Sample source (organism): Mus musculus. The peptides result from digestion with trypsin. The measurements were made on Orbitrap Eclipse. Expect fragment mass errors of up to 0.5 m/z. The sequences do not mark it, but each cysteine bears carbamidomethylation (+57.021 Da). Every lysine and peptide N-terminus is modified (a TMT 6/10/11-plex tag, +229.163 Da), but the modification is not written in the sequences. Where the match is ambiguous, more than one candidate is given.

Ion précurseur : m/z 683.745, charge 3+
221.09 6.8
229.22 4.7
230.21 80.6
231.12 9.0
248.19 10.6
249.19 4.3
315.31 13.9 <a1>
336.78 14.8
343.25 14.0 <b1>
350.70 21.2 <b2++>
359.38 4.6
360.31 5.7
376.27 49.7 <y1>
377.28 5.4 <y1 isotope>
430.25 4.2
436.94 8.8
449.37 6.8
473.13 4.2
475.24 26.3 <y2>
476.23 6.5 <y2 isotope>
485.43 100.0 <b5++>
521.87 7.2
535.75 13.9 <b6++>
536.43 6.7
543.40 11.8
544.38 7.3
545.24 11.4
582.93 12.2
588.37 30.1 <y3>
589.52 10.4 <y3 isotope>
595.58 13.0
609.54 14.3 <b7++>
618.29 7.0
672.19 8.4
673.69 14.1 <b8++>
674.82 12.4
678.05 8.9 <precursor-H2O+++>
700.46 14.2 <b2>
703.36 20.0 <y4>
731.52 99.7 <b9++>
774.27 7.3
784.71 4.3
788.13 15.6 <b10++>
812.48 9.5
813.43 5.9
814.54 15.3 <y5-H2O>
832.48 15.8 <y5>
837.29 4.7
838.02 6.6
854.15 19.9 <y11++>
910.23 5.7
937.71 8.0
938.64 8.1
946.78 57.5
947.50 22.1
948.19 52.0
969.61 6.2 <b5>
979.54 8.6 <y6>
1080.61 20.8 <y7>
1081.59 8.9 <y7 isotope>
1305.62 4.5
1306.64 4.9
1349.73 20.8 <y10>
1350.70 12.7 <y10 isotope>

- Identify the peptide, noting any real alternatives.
  LKPGDTFEDLVK 99%

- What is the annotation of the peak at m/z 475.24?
  The peak at m/z 475.24 belongs to y2, i.e. the last 2 residues (VK), charge 1+.

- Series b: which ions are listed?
  b1, b2, b5, b6, b7, b8, b9 and b10.

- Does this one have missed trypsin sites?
  Zero missed sites.